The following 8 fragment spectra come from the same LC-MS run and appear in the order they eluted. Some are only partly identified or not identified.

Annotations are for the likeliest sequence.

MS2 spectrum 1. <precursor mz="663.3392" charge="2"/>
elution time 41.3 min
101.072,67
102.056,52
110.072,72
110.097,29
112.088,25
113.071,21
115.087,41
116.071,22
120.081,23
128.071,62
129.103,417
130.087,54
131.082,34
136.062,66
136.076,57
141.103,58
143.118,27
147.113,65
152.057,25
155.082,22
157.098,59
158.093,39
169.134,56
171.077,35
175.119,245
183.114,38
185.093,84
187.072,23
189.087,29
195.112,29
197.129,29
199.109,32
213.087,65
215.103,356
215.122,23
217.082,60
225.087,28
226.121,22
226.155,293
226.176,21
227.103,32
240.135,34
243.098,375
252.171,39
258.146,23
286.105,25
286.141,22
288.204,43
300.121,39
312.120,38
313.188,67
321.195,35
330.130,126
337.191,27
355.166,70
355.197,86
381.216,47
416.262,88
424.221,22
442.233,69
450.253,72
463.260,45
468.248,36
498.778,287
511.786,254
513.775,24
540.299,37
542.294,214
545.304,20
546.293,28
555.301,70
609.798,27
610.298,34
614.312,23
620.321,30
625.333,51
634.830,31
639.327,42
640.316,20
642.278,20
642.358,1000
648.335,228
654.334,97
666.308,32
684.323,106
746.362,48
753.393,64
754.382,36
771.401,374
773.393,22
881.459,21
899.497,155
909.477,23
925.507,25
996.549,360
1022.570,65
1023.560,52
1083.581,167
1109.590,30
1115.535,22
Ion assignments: 175.119: y(1) +R, 288.204: y(2) +L, 416.262: y(3) +Q, 545.304: y(4) +E, 642.358: y(5) +P, 771.401: y(6) +E, 899.497: y(7) +K, 450.253: y(7)^2+, 996.549: y(8) +P, 498.778: y(8)^2+, 1083.581: y(9) +S, 542.294: y(9)^2+, 243.098: b(2) +[Delta:H(2)C(2)]-SE, 330.130: b(3) +S, 684.323: b(6) +PKE, 158.093: y(1)-NH3, 625.333: y(5)-NH3, 753.393: y(6)-H2O, 225.087: b(2)-H2O, 312.120: b(3)-H2O, 666.308: b(6)-H2O, 215.103: a(2), 654.334: p-H2O^2+, 157.098: internal-SP-CO, 185.093: internal-SP, 189.087: internal-ES-CO, 199.109: internal-EP-CO, 217.082: internal-ES, 226.155: internal-PK, 227.103: internal-EP, 240.135: internal-KE-H2O, 258.146: internal-KE, 313.188: internal-SPK, 337.191: internal-PKE-H2O, 355.197: internal-PKE, 442.233: internal-ESPK, 468.248: internal-PEQL, 101.072: Q immonium, 102.056: E immonium, 112.088: R-NH3 immonium
Candidates, best first: {"[Delta:H(2)C(2)]-SESPKEPEQLR": 0.80, "something unlisted": 0.20}

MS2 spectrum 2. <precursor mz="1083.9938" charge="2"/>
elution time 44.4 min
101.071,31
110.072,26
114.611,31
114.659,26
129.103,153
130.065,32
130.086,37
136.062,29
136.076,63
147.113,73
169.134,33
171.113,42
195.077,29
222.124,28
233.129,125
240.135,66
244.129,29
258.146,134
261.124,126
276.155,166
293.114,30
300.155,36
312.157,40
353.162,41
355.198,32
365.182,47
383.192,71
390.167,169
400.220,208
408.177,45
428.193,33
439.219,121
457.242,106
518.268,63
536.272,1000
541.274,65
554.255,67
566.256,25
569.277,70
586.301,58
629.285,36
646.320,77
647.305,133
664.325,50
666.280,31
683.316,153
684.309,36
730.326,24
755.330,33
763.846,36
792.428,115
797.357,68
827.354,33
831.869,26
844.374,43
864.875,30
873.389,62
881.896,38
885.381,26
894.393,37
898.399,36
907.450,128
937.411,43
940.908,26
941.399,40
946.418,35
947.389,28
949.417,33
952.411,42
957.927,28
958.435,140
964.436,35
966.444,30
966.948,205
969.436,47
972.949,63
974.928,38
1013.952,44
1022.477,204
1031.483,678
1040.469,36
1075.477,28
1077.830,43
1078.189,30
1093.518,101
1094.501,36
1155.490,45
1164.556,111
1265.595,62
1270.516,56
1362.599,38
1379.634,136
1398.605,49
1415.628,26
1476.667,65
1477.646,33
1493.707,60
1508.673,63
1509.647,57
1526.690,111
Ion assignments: 147.113: y(1) +K, 276.155: y(2) +E, 439.219: y(3) +Y, 536.272: y(4) +P, 664.325: y(5) +Q, 792.428: y(6) +K, 907.450: y(7) +D, 1022.477: y(8) +D, 1093.518: y(9) +A, 1164.556: y(10) +A, 1265.595: y(11) +T, 1379.634: y(12) +N, 1493.707: y(13) +N, 171.113: b(2) +LG, 300.155: b(3) +E, 864.875: b(15)^2+, 946.418: b(16)^2+ +Y, 129.103: y(1)-H2O, 130.086: y(1)-NH3, 258.146: y(2)-H2O, 518.268: y(4)-H2O, 646.320: y(5)-H2O, 647.305: y(5)-NH3, 1362.599: y(12)-NH3, 1476.667: y(13)-NH3, 831.869: y(14)-NH3^2+, 937.411: b(16)-H2O^2+, 1075.477: p-NH3^2+, 233.129: internal-PY-CO, 244.129: internal-DK, 261.124: internal-PY, 293.114: internal-YE, 390.167: internal-PYE, 101.071: Q immonium, 136.076: Y immonium
Candidates, best first: {"LGEM[Carbamidomethyl]WNNTAADDKQPYEK": 0.55, "[Carbamidomethyl]-LGEMWNNTAADDKQPYEK": 0.15, "something unlisted": 0.30}
The site of the modification is ambiguous.

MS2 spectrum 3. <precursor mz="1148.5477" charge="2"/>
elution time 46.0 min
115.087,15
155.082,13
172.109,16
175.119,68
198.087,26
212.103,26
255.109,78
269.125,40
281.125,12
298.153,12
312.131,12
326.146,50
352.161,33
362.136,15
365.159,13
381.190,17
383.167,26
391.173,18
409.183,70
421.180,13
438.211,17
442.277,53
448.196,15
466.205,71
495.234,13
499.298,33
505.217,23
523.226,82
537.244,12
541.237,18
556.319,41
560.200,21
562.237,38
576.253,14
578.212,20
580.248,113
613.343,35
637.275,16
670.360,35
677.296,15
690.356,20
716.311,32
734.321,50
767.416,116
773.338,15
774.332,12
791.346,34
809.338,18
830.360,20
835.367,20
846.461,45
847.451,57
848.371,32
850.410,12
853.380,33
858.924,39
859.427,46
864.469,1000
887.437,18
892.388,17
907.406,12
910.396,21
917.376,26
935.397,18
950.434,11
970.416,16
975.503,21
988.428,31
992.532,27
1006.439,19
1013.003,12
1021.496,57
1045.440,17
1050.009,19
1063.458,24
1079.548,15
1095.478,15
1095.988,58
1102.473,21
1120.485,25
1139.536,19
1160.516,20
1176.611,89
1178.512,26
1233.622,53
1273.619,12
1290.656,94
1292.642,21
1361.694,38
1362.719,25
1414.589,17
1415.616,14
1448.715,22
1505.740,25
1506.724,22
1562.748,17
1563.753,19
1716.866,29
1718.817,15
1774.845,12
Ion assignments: 175.119: y(1) +R, 442.277: y(4) +PGI, 499.298: y(5) +G, 556.319: y(6) +G, 613.343: y(7) +G, 670.360: y(8) +G, 767.416: y(9) +P, 864.469: y(10) +P, 992.532: y(11) +Q, 1079.548: y(12) +S, 1176.611: y(13) +P, 1233.622: y(14) +G, 1290.656: y(15) +G, 1361.694: y(16) +A, 1448.715: y(17) +S, 1505.740: y(18) +G, 858.924: y(21)^2+ +PGG, 887.437: y(22)^2+ +G, 1021.496: y(26)^2+, 1050.009: y(27)^2+ +G, 198.087: b(3) +[Delta:H(2)C(2)]-GGG, 255.109: b(4) +G, 352.161: b(5) +P, 409.183: b(6) +G, 466.205: b(7) +G, 523.226: b(8) +G, 580.248: b(9) +G, 677.296: b(10) +P, 734.321: b(11) +G, 791.346: b(12) +G, 848.371: b(13) +G, 935.397: b(14) +S, 1006.439: b(15) +A, 1063.458: b(16) +G, 1120.485: b(17) +G, 847.451: y(10)-NH3, 975.503: y(11)-NH3, 1273.619: y(15)-NH3, 850.410: y(21)-NH3^2+, 391.173: b(6)-H2O, 448.196: b(7)-H2O, 505.217: b(8)-H2O, 562.237: b(9)-H2O, 716.311: b(11)-H2O, 773.338: b(12)-H2O, 830.360: b(13)-H2O, 917.376: b(14)-H2O, 988.428: b(15)-H2O, 1045.440: b(16)-H2O, 1102.473: b(17)-H2O, 381.190: a(6), 438.211: a(7), 495.234: a(8), 907.406: a(14), 1139.536: p-H2O^2+, 155.082: internal-GP, 212.103: internal-GGP, 269.125: internal-GGGP, 326.146: internal-PGGGG, 859.427: y(21)^2+ isotope
Candidates, best first: {"[Delta:H(2)C(2)]-GGGGPGGGGPGGGSAGGPSQPPGGGGPGIR": 0.80, "something unlisted": 0.20}

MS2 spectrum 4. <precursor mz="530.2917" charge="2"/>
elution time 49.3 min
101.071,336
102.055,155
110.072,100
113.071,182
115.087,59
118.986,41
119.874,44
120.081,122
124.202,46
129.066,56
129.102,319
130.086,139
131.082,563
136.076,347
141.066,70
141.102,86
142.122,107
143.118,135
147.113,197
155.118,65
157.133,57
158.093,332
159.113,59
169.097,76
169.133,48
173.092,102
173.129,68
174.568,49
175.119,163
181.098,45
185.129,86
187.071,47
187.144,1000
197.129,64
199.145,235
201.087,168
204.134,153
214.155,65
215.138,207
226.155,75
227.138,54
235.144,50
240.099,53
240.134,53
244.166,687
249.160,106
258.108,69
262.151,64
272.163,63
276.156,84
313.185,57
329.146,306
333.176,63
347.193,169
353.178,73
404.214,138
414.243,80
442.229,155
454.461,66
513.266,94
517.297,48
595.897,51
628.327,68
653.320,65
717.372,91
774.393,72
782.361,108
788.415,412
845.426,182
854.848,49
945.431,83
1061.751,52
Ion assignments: 147.113: y(1) +K, 333.176: y(2) +E[Carbamidomethyl], 404.214: y(3) +A, 517.297: y(4) +L, 774.393: y(6) +EQ, 845.426: y(7) +A, 215.138: b(2) +TI, 129.102: y(1)-H2O, 130.086: y(1)-NH3, 628.327: y(5)-NH3, 197.129: b(2)-H2O, 187.144: a(2), 313.185: internal-QLA, 329.146: internal-AEQ, 442.229: internal-IAEQ, 101.071: Q immonium, 102.055: E immonium
Candidates, best first: {"TIAEQLAE[Carbamidomethyl]K": 0.75, "something unlisted": 0.25}

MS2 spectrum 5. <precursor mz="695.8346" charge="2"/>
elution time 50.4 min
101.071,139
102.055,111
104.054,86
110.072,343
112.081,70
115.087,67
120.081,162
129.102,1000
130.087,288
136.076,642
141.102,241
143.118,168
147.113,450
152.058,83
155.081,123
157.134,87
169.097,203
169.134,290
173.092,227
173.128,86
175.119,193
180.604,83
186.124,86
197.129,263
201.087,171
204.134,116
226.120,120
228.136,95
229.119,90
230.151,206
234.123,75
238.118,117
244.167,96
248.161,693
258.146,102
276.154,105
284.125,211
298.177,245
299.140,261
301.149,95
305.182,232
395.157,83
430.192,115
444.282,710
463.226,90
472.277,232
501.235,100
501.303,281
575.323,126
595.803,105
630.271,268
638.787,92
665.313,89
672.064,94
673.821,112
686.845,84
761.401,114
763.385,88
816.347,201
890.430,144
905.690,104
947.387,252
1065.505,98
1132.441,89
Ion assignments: 147.113: y(1) +K, 248.161: y(2) +T, 444.282: y(4) +PV, 575.323: y(5) +M, 761.401: y(6) +W, 890.430: y(7) +E, 595.803: y(9)^2+ +DK[Carbamidomethyl], 201.087: b(2) +AE, 501.235: b(4) +DK[Carbamidomethyl], 630.271: b(5) +E, 816.347: b(6) +W, 947.387: b(7) +M, 129.102: y(1)-H2O, 130.087: y(1)-NH3, 230.151: y(2)-H2O, 173.092: a(2), 686.845: p-H2O^2+, 298.177: internal-PVT, 430.192: internal-EDK[Carbamidomethyl], 102.055: E immonium, 104.054: M immonium
Candidates, best first: {"AEDK[Carbamidomethyl]EWMPVTK": 0.55, "AED[Carbamidomethyl]KEWMPVTK": 0.15, "something unlisted": 0.30}
The site of the modification is ambiguous.

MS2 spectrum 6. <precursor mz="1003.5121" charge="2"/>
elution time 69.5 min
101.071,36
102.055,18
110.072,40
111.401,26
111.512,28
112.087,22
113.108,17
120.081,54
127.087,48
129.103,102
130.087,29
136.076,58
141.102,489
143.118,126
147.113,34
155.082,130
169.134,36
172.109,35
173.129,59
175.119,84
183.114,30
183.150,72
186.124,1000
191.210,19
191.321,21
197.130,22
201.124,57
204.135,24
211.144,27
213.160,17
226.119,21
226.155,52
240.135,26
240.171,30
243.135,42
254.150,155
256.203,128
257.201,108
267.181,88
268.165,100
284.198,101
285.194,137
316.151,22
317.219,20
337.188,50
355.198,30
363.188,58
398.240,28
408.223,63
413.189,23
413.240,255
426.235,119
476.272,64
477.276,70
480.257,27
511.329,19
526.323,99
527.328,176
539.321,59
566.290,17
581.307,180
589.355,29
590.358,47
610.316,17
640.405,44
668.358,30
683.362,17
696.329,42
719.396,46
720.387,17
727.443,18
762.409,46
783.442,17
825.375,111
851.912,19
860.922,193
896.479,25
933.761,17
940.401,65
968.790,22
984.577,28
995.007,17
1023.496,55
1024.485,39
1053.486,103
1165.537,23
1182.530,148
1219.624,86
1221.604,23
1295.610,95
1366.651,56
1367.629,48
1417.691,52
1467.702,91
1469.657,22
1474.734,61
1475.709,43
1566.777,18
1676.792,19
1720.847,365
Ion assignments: 175.119: y(1) +R, 480.257: y(4) +GTF, 581.307: y(5) +T, 696.329: y(6) +D, 825.375: y(7) +E, 940.401: y(8) +D, 1053.486: y(9) +L, 1182.530: y(10) +E, 1295.610: y(11) +I, 1366.651: y(12) +A, 1467.702: y(13) +T, 1566.777: y(14) +V, 1720.847: y(16) +PG, 860.922: y(16)^2+, 539.321: b(5), 477.276: b(9)^2+, 851.912: y(16)-H2O^2+, 268.165: b(2)-H2O, 511.329: a(5), 995.007: p-NH3^2+, 254.150: internal-VPG, 355.198: internal-PGVT, 426.235: internal-PGVTA, 102.055: E immonium, 112.087: R-NH3 immonium, 120.081: F immonium
Candidates, best first: {"K[Carboxymethyl]VPGVTAIELDEDTGTFR": 0.55, "something unlisted": 0.45}

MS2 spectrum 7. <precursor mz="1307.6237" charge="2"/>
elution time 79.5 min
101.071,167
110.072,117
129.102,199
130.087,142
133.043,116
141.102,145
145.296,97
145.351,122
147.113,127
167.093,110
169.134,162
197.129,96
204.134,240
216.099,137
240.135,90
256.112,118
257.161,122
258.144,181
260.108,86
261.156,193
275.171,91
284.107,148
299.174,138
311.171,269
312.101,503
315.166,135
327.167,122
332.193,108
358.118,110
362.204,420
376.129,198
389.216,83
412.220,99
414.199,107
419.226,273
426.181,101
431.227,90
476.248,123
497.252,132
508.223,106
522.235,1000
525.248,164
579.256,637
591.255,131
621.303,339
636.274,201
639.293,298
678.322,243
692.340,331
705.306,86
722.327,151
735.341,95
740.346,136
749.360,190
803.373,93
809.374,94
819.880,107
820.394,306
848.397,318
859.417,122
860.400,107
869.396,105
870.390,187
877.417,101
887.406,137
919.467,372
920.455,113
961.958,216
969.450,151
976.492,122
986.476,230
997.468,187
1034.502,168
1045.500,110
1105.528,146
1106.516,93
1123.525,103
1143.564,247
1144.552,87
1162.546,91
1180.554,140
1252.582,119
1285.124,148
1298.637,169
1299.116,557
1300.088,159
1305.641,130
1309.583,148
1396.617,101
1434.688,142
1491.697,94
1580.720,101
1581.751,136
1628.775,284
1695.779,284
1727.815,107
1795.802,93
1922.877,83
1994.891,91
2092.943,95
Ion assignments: no ion series assigned
Candidates, best first: unassigned

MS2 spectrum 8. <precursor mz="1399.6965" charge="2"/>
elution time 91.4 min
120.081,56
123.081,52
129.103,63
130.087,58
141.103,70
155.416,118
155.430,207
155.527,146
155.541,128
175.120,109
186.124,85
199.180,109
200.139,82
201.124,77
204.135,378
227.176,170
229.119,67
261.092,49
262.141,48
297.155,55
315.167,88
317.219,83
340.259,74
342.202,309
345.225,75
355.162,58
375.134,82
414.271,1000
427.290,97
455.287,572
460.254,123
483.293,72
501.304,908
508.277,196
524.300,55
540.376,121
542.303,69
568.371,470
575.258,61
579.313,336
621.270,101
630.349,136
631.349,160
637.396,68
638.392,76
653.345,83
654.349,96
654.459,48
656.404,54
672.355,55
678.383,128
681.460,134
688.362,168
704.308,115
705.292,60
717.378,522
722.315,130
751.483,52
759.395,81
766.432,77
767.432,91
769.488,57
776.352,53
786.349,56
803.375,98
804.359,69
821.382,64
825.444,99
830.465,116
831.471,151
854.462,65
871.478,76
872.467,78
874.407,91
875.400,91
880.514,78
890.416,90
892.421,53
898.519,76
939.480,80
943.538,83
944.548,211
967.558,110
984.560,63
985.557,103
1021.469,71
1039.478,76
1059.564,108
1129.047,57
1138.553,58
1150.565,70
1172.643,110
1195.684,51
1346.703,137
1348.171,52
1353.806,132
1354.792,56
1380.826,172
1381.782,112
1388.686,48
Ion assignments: 175.120: y(1) +R, 345.225: y(3) +AV, 460.254: y(4) +D, 688.362: y(6) +ID, 803.375: y(7) +D, 890.416: y(8) +S, 1388.686: y(12), 1129.047: y(19)^2+, 315.167: b(3) +[Carbamidomethyl]-GIS, 542.303: b(5) +LN, 786.349: y(7)-NH3, 297.155: b(3)-H2O, 200.139: a(2)
Candidates, best first: {"[Carbamidomethyl]-GISLNPEQWSQLKEQISDIDDAVR": 0.35, "something unlisted": 0.65}

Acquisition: Species listed for the study: Escherichia coli and Homo sapiens. The study presents Orthogonal Organic Phase Separation (OOPS), a method that enriches RNA-binding proteins from the interface of an acid guanidinium-phenol-chloroform extraction, for proteomics. It is applied to human cell lines and E. coli, including UV-crosslinked versus non-crosslinked samples and a cell-cycle arrest model. Protein cleavage by trypsin. The spectra were recorded with HCD fragmentation.